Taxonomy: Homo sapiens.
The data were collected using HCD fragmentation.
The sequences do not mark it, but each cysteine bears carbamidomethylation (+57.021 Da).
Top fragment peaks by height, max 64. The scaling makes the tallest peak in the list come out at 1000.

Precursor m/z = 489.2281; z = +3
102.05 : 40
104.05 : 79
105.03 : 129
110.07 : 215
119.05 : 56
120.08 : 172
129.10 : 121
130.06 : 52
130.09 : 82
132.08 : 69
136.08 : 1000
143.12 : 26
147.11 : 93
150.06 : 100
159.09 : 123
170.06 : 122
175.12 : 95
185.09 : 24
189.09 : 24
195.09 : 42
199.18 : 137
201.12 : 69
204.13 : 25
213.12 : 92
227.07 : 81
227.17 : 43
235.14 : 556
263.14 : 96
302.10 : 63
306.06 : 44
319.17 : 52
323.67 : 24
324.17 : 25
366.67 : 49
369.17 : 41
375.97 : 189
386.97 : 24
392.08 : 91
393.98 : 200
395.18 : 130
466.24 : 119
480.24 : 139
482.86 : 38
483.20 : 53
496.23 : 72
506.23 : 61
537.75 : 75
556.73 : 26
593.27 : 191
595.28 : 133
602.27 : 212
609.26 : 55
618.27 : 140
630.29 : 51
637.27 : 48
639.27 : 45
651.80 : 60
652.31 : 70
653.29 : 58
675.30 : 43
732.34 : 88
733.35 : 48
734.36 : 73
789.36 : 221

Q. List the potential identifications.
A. YVEDGIGHEFSGR [high, 99%]

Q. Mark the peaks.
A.
136.08 → immonium Y
235.14 → a2
789.36 → y7
110.07 → immonium H
602.27 → y11++
593.27 → y11-H2O++
120.08 → immonium F
480.24 → y9++
595.28 → y5
395.18 → y7++
466.24 → y4
263.14 → b2
175.12 → y1
732.34 → y6
537.75 → y10++
652.31 → y12++ 13C
302.10 → internal EDG
651.80 → y12++
319.17 → y3
366.67 → y6++
637.27 → b12-H2O++
195.09 → internal GH
102.05 → immonium E

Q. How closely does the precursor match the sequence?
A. Theoretical m/z 489.2284; mass error -0.6 ppm.

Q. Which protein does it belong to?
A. Germinal-center associated nuclear protein (MCM3AP, O60318), residues 1575 to 1587.

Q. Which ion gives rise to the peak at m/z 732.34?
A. Assignment for m/z 732.34: y6, i.e. the last 6 residues (HEFSGR), charge 1+.